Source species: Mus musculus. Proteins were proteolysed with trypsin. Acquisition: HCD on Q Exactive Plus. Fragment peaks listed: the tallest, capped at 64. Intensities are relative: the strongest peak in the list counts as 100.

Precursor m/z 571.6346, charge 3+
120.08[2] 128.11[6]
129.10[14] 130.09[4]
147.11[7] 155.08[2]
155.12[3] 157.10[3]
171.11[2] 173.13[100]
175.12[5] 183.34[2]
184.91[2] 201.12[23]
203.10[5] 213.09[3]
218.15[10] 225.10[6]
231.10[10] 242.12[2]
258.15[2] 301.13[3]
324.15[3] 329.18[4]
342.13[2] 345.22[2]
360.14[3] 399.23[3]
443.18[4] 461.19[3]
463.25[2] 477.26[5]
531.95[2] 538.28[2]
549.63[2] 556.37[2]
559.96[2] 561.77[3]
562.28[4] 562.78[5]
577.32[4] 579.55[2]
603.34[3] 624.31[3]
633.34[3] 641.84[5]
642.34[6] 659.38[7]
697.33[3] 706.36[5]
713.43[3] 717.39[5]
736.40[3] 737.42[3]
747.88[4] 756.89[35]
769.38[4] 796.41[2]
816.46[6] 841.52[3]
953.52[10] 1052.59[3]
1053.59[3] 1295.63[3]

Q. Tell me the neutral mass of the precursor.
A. Subtract 1.00728 from the m/z and multiply the result by 3: 1711.882 Da.

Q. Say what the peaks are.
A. y1 = 147.11, y2 = 218.15, y5 = 603.34, y6 = 717.39, y7 = 816.46, y8 = 953.52, y8^2 = 477.26, y9 = 1052.59, y10^2 = 577.32, y11^2 = 641.84, y12^2 = 706.36, y13^2 = 756.89, b2 = 201.12, y1-H2O = 129.10, y1-NH3 = 130.09, y3-H2O = 329.18, y13-H2O^2 = 747.88, a2 = 173.13, int. TE-CO = 203.10, int. TE-H2O = 213.09, int. TE = 231.10, int. TEE = 360.14, y11^2 M+1 = 642.34, y9 M+1 = 1053.59

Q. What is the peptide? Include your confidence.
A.
* TVTEETVHVNKQEAK, 99%

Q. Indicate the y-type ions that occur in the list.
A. y1, y2, y5, y6, y7, y8, y9, y10, y11, y12 and y13.

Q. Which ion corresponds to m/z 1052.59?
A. The ion at m/z 1052.59 is y9, corresponding to the last 9 residues (VHVNKQEAK), charge 1+.